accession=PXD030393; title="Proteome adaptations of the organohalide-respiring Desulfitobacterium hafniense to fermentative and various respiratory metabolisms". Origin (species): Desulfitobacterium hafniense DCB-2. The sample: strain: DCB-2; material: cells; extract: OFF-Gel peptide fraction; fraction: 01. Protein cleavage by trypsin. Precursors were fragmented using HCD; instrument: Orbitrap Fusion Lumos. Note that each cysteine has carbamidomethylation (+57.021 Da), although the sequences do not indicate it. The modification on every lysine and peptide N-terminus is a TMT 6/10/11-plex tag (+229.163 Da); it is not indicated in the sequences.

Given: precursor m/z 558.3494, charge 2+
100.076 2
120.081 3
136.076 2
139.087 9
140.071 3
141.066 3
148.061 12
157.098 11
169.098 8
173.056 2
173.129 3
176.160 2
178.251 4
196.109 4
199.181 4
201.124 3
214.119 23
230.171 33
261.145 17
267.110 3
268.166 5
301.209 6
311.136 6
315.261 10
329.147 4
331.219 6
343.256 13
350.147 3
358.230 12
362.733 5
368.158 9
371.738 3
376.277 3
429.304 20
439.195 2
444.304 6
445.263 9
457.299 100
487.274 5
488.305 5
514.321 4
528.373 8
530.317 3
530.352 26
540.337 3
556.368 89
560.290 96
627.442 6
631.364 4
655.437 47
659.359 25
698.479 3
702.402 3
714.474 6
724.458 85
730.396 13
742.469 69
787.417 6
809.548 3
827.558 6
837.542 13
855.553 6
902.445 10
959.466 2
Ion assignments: 148.061 y1+ +E; 261.145 y2+ +I; 301.209 b1+ +A; 358.230 b2+ +G; 457.299 b3+ +V; 556.368 b4+ +V; 655.437 b5+ +V; 742.469 b6+ +S; 855.553 b7+ +I; 724.458 b6-H2O+; 837.542 b7-H2O+; 429.304 a3+; 528.373 a4+; 627.442 a5+; 714.474 a6+; 827.558 a7+; 157.098 internal GV; 173.129 internal SI-CO; 201.124 internal SI; 230.171 intact tag
Peptide: AGVVVSIIE
ID confidence: 99%
Modified residues: only the fixed ones
Formula: C48[13C]4H91N10[15N]O15
Theoretical neutral mass: 1114.6801 Da
Cleavages seen: 8 of 8
Source protein: Elongation factor Tu (tuf, B8G1W4)
Protein positions: 392-400
Species: Desulfitobacterium hafniense
Order taken from the database: none